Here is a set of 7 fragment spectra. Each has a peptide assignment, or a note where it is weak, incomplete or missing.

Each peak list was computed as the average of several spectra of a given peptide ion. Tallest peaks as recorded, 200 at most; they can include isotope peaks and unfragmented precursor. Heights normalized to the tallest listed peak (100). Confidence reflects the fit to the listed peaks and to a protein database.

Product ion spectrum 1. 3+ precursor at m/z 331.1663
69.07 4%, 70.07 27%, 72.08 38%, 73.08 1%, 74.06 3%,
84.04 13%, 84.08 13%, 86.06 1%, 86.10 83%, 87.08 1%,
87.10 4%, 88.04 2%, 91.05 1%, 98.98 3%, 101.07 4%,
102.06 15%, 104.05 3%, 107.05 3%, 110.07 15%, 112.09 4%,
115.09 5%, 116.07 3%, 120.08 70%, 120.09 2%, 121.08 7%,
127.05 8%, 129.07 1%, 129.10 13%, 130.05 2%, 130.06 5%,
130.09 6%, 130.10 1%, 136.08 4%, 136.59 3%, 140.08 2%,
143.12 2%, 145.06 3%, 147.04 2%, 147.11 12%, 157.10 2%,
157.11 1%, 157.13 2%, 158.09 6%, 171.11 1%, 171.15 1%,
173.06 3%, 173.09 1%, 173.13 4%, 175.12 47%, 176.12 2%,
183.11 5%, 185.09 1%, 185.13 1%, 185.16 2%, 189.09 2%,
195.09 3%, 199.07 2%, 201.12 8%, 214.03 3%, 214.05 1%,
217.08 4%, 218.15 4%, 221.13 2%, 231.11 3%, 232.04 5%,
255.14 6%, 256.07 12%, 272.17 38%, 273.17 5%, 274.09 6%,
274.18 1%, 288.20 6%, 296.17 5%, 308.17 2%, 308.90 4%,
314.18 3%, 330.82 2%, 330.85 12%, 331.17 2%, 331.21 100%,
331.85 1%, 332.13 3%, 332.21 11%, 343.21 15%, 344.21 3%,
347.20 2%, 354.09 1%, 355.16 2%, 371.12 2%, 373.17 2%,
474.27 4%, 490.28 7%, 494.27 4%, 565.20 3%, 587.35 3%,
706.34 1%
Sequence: GDISEFAPR
Certainty: 99%
Molecular formula: C43H66N12O15
Stretches of unproven order: G1-D2
What each peak is:
175.12	y1
272.17	y2
136.59	y2^2+
343.21	y3
490.28	y4
706.34	y6
173.06	b2
373.17	b4
157.11	y1-H2O
158.09	y1-NH3
255.14	y2-NH3
355.16	b4-H2O
145.06	a2
331.17	parent^3+
173.13	int(IS-CO)
183.11	int(IS-H2O)
189.09	int(SE-CO)
199.07	int(SE-H2O)
201.12	int(IS)
217.08	int(SE)
70.07	imm P
84.04	imm E-H2O
86.10	imm L/I
88.04	imm D
102.06	imm E
112.09	imm R-NH3
120.08	imm F
87.10	imm L/I iso1
121.08	imm F iso1
176.12	y1 iso1
273.17	y2 iso1
274.18	y2 iso2
344.21	y3 iso1

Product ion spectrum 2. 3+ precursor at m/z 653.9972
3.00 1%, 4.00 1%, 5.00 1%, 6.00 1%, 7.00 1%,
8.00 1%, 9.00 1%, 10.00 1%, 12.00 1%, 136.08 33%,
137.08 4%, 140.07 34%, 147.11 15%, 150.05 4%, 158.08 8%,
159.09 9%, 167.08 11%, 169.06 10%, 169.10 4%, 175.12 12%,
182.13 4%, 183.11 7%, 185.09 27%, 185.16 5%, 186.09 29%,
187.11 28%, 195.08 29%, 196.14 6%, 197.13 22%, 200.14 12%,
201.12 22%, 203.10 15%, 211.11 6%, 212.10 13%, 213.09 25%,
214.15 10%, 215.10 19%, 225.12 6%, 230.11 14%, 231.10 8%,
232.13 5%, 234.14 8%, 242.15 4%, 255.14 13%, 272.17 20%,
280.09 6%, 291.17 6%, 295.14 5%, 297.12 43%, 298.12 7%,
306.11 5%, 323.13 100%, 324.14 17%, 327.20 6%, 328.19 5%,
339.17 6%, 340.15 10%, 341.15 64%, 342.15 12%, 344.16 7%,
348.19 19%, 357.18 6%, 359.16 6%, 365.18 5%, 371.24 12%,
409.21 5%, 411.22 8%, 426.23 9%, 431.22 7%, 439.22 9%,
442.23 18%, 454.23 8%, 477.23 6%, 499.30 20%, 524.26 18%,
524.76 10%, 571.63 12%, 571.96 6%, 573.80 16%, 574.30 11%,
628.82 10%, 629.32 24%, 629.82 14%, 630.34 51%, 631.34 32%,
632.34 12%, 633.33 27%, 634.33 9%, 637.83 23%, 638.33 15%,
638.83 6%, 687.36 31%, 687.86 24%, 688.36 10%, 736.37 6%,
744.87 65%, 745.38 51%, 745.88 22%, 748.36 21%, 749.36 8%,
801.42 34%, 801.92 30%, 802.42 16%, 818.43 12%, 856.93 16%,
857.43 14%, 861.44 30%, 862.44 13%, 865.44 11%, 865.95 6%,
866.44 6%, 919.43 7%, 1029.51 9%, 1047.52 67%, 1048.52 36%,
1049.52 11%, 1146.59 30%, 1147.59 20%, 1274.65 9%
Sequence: ETQIDVQVWLDREGGSK
Certainty: 99%
Molecular formula: C84H134N24O30
Stretches of unproven order: E1-T2
What each peak is:
147.11	y1
234.14	y2
291.17	y3
348.19	y4
477.23	y5
633.33	y6
748.36	y7
861.44	y8
431.22	y8^2+
1047.52	y9
524.26	y9^2+
1146.59	y10
573.80	y10^2+
1274.65	y11
637.83	y11^2+
687.36	y12^2+
744.87	y13^2+
801.42	y14^2+
231.10	b2
359.16	b3
230.11	y5-H2O^2+
1029.51	y9-H2O
628.82	y11-H2O^2+
629.32	y11-NH3^2+
736.37	y13-NH3^2+
856.93	y15-NH3^2+
213.09	b2-H2O
341.15	b3-H2O
454.23	b4-H2O
203.10	a2
187.11	int(DV-CO)
214.15	int(QI-CO)
215.10	int(DV)
242.15	int(QI)
327.20	int(VQV)
328.19	int(IDV)
357.18	int(QID)
442.23	int(DVQV)
159.09	imm W
342.15	b3-H2O iso1
524.76	y9^2+ iso1
574.30	y10^2+ iso1
629.82	y11-NH3^2+ iso1
634.33	y6 iso1
638.33	y11^2+ iso1
638.83	y11^2+ iso2
687.86	y12^2+ iso1
688.36	y12^2+ iso2
745.38	y13^2+ iso1
745.88	y13^2+ iso2
749.36	y7 iso1
801.92	y14^2+ iso1
802.42	y14^2+ iso2
857.43	y15-NH3^2+ iso1
862.44	y8 iso1
1048.52	y9 iso1
1049.52	y9 iso2
1147.59	y10 iso1

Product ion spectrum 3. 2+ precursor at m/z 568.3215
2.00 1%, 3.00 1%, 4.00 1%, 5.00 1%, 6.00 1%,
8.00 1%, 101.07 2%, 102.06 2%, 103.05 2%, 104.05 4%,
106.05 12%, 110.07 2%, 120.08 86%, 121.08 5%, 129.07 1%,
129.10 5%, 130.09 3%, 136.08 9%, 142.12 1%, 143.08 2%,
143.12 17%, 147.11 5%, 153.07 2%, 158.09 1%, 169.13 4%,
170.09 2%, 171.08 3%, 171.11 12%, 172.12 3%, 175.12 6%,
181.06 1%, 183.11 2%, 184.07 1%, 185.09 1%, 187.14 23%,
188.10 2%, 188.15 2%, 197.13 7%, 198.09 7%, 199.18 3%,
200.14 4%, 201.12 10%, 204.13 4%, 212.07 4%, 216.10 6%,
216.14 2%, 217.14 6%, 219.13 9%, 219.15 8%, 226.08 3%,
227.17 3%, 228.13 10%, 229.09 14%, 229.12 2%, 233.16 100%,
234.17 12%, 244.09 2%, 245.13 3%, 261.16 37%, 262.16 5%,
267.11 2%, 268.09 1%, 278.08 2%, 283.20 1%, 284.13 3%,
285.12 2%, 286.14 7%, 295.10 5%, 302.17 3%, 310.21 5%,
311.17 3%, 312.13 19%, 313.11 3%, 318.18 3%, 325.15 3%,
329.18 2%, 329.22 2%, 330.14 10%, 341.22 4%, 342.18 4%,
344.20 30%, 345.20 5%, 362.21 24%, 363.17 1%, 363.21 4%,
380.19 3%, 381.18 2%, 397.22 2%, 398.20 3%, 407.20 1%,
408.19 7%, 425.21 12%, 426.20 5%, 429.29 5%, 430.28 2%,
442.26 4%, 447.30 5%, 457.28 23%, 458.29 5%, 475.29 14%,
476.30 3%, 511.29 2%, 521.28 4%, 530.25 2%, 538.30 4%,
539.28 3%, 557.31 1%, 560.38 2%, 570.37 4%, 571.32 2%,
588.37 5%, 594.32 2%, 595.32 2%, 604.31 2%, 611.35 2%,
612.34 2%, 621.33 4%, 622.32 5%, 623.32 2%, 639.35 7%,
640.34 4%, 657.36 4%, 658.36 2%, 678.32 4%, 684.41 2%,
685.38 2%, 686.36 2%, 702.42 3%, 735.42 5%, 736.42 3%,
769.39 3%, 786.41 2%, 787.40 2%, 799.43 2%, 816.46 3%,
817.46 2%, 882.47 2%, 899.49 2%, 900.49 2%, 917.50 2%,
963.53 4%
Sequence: FITIINNTLS
Certainty: 99%
Molecular formula: C52H86N12O16
Stretches of unproven order: F1-I2
What each peak is:
106.05	y1
219.13	y2
261.16	b2
362.21	b3
475.29	b4
588.37	b5
702.42	b6
816.46	b7
917.50	b8
201.12	y2-H2O
302.17	y3-H2O
530.25	y5-H2O
344.20	b3-H2O
457.28	b4-H2O
570.37	b5-H2O
684.41	b6-H2O
799.43	b7-NH3
899.49	b8-H2O
900.49	b8-NH3
233.16	a2
447.30	a4
560.38	a5
188.10	int(NT-CO)
198.09	int(NT-H2O)
199.18	int(II-CO)
200.14	int(IN-CO)
216.10	int(NT)
227.17	int(II)
228.13	int(IN)
229.09	int(NN)
311.17	int(NTL-H2O)
312.13	int(NNT-H2O)
329.18	int(NTL)
330.14	int(NNT)
341.22	int(IIN)
342.18	int(INN)
442.26	int(TIIN)
120.08	imm F
121.08	imm F iso1
234.17	a2 iso1
262.16	b2 iso1
345.20	b3-H2O iso1
363.21	b3 iso1
458.29	b4-H2O iso1
476.30	b4 iso1
817.46	b7 iso1

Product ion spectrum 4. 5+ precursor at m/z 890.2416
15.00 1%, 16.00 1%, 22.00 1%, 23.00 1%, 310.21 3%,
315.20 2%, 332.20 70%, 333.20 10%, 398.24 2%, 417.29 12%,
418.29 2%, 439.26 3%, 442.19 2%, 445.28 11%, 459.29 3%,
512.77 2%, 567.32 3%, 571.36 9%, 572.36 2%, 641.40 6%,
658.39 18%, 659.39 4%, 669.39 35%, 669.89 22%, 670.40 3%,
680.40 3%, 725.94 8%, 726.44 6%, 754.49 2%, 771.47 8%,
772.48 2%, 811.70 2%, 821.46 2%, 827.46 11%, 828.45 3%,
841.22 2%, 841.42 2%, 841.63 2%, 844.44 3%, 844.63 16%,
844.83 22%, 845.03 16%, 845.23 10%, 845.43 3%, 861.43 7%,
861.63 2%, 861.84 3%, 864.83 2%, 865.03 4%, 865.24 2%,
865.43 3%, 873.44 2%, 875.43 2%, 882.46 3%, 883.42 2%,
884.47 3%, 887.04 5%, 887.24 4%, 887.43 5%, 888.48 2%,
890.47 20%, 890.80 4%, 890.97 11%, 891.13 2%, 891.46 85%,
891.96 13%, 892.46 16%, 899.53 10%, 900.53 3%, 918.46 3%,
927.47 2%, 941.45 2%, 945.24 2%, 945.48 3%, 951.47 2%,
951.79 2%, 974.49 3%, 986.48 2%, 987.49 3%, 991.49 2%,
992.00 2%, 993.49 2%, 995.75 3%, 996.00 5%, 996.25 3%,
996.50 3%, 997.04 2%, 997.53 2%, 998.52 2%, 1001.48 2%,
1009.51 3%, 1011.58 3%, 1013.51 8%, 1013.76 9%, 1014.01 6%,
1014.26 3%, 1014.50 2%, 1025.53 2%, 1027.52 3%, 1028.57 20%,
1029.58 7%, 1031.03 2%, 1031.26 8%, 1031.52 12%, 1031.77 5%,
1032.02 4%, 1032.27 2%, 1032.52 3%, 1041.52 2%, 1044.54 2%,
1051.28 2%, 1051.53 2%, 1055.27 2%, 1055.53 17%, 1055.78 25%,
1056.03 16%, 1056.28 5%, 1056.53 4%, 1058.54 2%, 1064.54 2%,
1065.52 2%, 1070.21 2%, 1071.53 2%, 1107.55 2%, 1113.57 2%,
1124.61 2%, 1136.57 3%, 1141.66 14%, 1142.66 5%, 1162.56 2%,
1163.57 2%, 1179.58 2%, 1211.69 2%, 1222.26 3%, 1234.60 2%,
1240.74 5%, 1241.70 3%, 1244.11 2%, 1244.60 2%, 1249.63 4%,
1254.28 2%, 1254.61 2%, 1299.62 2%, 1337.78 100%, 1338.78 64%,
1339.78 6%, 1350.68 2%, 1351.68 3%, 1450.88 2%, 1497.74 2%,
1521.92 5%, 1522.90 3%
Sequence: GATPAASDIQEAKEILVEHYDN[Deamidated]IEQKIDN[Deamidated]IDHEIADLQAK
Certainty: 55%
What each peak is:
459.29	y4
512.77	y9^2+
1162.56	y20^2+
1244.11	y21^2+
875.43	y22^3+
918.46	y23^3+
1350.68	y35^3+
844.44	y37^5+
1041.52	b11
951.47	b26^3+
1027.52	b28^3+
1351.68	b14-H2O
1013.51	a11
951.79	b26^3+ iso1
1244.60	y21^2+ iso1

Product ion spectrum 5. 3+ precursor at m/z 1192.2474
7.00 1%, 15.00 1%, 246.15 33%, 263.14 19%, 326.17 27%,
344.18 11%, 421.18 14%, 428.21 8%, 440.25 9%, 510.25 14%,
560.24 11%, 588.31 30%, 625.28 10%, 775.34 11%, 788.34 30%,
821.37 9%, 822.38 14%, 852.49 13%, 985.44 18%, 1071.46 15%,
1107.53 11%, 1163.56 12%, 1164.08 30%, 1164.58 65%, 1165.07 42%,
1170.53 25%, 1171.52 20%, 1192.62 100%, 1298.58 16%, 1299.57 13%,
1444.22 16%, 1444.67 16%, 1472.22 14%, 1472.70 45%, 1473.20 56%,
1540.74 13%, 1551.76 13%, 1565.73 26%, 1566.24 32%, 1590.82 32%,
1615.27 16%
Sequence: GFPHADYPDAVQLETPAPVHALPGFEEGWVTVQ
Certainty: 90%
Molecular formula: C166H236N40O49
Stretches of unproven order: G1-A5, P8-A10, L13-E14, P16-A21, P23-G28, W29-T31, V32-Q33
What each peak is:
246.15	y2
510.25	b5
625.28	b6
788.34	b7
1071.46	b10
1170.53	b11
1298.58	b12
1540.74	b14
821.37	b15^2+
1107.53	b21^2+
1164.08	b22^2+
1472.22	b28^2+
1551.76	y14-H2O
326.17	int(LET-H2O)
344.18	int(LET)
421.18	int(PHAD)
560.24	int(PGFEE)
1164.58	b22^2+ iso1
1165.07	b22^2+ iso2
1171.52	b11 iso1
1299.57	b12 iso1
1472.70	b28^2+ iso1
1473.20	b28^2+ iso2

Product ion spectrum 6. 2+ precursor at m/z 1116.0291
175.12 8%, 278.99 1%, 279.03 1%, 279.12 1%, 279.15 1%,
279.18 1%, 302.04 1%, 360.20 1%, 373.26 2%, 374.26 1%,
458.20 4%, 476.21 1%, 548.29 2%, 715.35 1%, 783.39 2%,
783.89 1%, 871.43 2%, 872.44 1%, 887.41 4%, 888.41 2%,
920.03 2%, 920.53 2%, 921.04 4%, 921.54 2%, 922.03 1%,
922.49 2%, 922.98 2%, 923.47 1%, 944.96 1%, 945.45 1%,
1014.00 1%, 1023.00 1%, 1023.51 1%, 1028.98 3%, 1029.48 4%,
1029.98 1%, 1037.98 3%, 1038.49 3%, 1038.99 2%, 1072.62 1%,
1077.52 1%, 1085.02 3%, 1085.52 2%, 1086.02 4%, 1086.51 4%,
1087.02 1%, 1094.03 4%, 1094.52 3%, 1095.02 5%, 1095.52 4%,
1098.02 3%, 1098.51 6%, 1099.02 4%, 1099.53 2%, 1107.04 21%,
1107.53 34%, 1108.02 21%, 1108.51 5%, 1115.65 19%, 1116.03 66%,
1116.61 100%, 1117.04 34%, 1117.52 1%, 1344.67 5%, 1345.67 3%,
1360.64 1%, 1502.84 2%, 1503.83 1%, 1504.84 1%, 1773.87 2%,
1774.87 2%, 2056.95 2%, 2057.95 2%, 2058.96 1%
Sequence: GERDTRGDTSWVPPEMIER
Certainty: 90%
Molecular formula: C93H147N29O33S
Stretches of unproven order: G1-E2, T5-R6, G7-D8, T9-V12, P13-E15, M16-E18
What each peak is:
175.12	y1
548.29	y4
871.43	y7
1344.67	y11
1773.87	y15
944.96	y16^2+
1023.00	y17^2+
458.20	b4
715.35	b6
887.41	b8
1360.64	b12
2056.95	b18
1028.98	b18^2+
1014.00	y17-H2O^2+
1107.04	parent-H2O^2+
1107.53	parent-NH3^2+
1116.03	parent^2+
872.44	y7 iso1
888.41	b8 iso1
945.45	y16^2+ iso1
1023.51	y17^2+ iso1
1029.48	b18^2+ iso1
1029.98	b18^2+ iso2
1108.02	parent-NH3^2+ iso1
1345.67	y11 iso1
1774.87	y15 iso1
2057.95	b18 iso1
2058.96	b18 iso2

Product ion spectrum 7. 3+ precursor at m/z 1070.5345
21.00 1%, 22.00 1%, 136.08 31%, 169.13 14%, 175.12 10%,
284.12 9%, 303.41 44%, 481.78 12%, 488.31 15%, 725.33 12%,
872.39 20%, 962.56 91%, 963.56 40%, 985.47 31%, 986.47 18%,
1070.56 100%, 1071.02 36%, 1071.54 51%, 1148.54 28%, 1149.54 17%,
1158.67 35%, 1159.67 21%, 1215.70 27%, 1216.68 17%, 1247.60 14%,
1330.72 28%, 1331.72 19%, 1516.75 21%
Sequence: ETGAHYGGVLYVDSLSTEN[Deamidated]GPVPTYIDLLK
Certainty: 90%
Molecular formula: C145H221N33O49
Stretches of unproven order: E1-V9, D13-S14, L15-E18, P21-V22, P23-I26, D27-K30
What each peak is:
488.31	y4
962.56	y8
481.78	y8^2+
1158.67	y10
1215.70	y11
1330.72	y12
872.39	b9
985.47	b10
1148.54	b11
1247.60	b12
725.33	b14^2+
136.08	imm Y
963.56	y8 iso1
986.47	b10 iso1
1149.54	b11 iso1
1159.67	y10 iso1
1216.68	y11 iso1
1331.72	y12 iso1

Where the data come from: The origin of the sample is Escherichia coli. How were the ions fragmented? By HCD.